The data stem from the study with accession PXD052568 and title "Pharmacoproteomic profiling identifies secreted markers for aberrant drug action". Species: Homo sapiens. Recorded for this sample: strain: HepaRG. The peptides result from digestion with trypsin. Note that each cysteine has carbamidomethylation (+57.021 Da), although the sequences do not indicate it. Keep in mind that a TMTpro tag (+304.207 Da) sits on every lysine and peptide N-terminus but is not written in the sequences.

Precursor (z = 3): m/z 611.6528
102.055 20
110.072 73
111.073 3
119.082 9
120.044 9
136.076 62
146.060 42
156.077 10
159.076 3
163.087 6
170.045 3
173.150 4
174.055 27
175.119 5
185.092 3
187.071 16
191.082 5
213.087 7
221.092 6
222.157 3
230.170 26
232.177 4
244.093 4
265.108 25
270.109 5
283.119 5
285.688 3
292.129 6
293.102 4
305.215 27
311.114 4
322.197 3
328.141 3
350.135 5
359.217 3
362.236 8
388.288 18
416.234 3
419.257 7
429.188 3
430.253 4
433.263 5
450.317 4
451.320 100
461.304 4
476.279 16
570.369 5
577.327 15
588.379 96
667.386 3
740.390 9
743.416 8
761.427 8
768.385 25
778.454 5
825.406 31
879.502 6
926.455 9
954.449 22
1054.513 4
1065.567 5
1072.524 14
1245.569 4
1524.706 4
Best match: GGGEYGETW(kyn)HK
Assignment confidence: probable, 90%
Close rivals: none in contention
PTMs: oxidation to kynurenine on W9; Monoisotopic mass: 1831.9350 Da; Error: +0.9 ppm; Share of listed intensity explained: 66%; From protein: Prolyl endopeptidase (PREP, P48147); Residues: 506-516; Species: Homo sapiens
Annotation:
- 102.055: E immonium
- 110.072: H immonium
- 111.073: H immonium isotope
- 136.076: Y immonium
- 159.076: internal GE-CO
- 187.071: internal GE
- 221.092: internal YG
- 244.093: internal GGE
- 292.129: internal TW(kyn)
- 305.215: intact tag
- 328.141: internal W(kyn)H
- 350.135: internal GEY
- 362.236: b1
- 419.257: b2
- 429.188: internal TW(kyn)H
- 451.320: y1
- 476.279: b3
- 570.369: y2-H2O
- 588.379: y2
- 740.390: a5
- 761.427: y3-NH3
- 768.385: b5
- 778.454: y3
- 825.406: b6
- 879.502: y4
- 926.455: a7
- 954.449: b7
- 1065.567: y6
- 1245.569: b9